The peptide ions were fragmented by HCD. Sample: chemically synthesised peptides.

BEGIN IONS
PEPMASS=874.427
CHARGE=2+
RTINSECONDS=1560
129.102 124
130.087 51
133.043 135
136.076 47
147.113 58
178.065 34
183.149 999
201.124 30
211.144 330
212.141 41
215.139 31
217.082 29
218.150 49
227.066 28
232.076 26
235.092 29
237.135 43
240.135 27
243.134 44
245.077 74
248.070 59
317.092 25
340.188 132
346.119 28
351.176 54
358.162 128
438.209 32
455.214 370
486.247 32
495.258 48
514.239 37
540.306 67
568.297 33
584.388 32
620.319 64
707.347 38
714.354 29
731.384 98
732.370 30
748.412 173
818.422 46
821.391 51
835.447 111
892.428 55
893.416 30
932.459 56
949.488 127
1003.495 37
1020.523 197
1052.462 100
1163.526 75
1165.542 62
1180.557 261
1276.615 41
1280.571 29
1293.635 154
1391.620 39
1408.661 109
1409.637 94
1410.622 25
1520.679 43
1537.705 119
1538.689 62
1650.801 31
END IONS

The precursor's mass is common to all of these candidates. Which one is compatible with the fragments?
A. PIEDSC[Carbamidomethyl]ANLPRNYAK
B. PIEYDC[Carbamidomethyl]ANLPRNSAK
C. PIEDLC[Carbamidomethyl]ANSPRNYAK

Select C (PIEDLC[Carbamidomethyl]ANSPRNYAK). Matched b and y ions by option: 11 for A, 7 for B and 16 for C.

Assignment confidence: confident
Assigned peaks: y1 = 147.113; y2 = 218.150; y4 = 495.258; y6 = 748.412; y7 = 835.447; y8 = 949.488; y9 = 1020.523; y10 = 1180.557; y11 = 1293.635; y12 = 1408.661; y13 = 1537.705; y14 = 1650.801; b2 = 211.144; b3 = 340.188; b4 = 455.214; b5 = 568.297; y1-H2O = 129.102; y1-NH3 = 130.087; y2-NH3 = 201.124; y6-NH3 = 731.384; y7-NH3 = 818.422; y8-NH3 = 932.459; y9-NH3 = 1003.495; y10-NH3 = 1163.526; y11-NH3 = 1276.615; y13-NH3 = 1520.679; a2 = 183.149; a5 = 540.306; internal-IE-CO = 215.139; internal-ED-CO = 217.082; internal-ED-H2O = 227.066; internal-C[Carbamidomethyl]A = 232.076; internal-IE = 243.134; internal-ED = 245.077; internal-C[Carbamidomethyl]AN = 346.119; internal-IED = 358.162; immonium C(cam) = 133.043; immonium Y = 136.076